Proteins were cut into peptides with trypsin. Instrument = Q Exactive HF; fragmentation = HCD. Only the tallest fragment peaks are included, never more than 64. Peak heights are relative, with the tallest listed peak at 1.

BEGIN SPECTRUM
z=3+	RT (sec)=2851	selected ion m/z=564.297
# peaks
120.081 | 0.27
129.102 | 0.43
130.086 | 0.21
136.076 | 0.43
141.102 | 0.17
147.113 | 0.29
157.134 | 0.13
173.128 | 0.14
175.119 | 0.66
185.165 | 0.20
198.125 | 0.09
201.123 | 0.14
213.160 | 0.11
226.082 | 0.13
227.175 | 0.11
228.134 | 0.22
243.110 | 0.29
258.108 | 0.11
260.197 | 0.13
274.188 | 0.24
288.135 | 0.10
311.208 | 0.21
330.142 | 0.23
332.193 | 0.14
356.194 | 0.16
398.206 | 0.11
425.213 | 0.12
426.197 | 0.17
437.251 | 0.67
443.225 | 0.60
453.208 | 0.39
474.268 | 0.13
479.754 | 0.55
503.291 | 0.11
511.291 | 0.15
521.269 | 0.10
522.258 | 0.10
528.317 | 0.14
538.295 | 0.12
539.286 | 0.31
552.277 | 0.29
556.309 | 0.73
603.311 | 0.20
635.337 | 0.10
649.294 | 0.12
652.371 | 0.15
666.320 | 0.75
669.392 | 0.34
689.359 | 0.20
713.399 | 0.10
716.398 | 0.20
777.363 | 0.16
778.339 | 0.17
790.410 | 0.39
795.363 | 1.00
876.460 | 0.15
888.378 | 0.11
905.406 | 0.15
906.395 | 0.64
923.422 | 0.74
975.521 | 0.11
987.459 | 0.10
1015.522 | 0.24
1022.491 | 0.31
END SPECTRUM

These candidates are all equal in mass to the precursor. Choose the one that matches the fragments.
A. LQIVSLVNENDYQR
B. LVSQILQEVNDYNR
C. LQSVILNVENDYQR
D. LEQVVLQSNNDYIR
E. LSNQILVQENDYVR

Option: E; peptide: LSNQILVQENDYVR. Per candidate, the matched b and y ions number 1 for A, 2 for B, 2 for C, 1 for D and 12 for E.

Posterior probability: 99%
Ion assignments:
795.363 y6
666.320 y5
923.422 y7
556.309 b5
437.251 y3
175.119 y1
906.395 y7-NH3
443.225 b4
136.076 Imm-Y
453.208 y7-H2O^2
669.392 b6
1022.491 y8
539.286 b5-NH3
552.277 y4
243.110 internal-NQ
274.188 y2
330.142 internal-SNQ
228.134 internal-VQ
185.165 internal-LV-CO
778.339 y6-NH3
426.197 b4-NH3
356.194 internal-NQI
652.371 b6-NH3
905.406 y7-H2O
528.317 a5
201.123 b2
173.128 a2
538.295 b5-H2O
425.213 b4-H2O
649.294 y5-NH3
213.160 internal-LV
227.175 internal-IL
258.108 internal-QE